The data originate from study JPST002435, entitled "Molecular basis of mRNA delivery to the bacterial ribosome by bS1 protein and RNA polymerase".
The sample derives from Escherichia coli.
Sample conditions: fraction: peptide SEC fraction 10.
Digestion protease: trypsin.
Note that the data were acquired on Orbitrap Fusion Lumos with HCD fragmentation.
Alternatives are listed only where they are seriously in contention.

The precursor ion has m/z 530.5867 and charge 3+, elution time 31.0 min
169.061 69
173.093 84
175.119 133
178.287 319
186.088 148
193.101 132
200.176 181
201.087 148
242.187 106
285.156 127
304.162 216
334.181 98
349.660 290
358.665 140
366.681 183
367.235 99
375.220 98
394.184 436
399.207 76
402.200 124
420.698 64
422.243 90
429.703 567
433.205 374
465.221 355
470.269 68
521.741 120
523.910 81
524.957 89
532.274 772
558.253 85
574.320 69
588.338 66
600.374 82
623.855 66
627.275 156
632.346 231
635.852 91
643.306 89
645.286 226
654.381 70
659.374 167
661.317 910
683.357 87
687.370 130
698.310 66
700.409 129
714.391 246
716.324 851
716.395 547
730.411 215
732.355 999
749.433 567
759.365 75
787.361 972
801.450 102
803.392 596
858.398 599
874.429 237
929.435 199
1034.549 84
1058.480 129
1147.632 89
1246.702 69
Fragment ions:
y6: 732.355
b7: 787.361
y5: 661.317
b6: 716.324
y4: 532.274
b8: 858.398
y7: 803.392
b8^2+: 429.703
b7^2+: 394.184
y3: 433.205
b9^2+: 465.221
b6-H2O^2+: 349.660
y8: 874.429
b5: 645.286
y2: 304.162
b9: 929.435
y6^2+: 366.681
b5-H2O: 627.275
internal AE: 201.087
b6^2+: 358.665
y1: 175.119
b10: 1058.480
internal AAAA: 285.156
y7^2+: 402.200
y5-H2O: 643.306
b4: 558.253
internal AE-CO: 173.093
a7: 759.365
b6-H2O: 698.310
b8-H2O^2+: 420.698
Rank 1: REE(me)ESAAAAEVEER
Confidence: very weak, 25%
Close rivals: REEE(me)SAAAAEVEER, very weak, 25%; RE(me)EESAAAAEVEER, very weak, 25%; R(me)EEESAAAAEVEER, very weak, 15%
Protein: DNA-binding protein H-NS (hns, P0ACG0)
Organism: Escherichia coli
Neutral mass: 1588.738 Da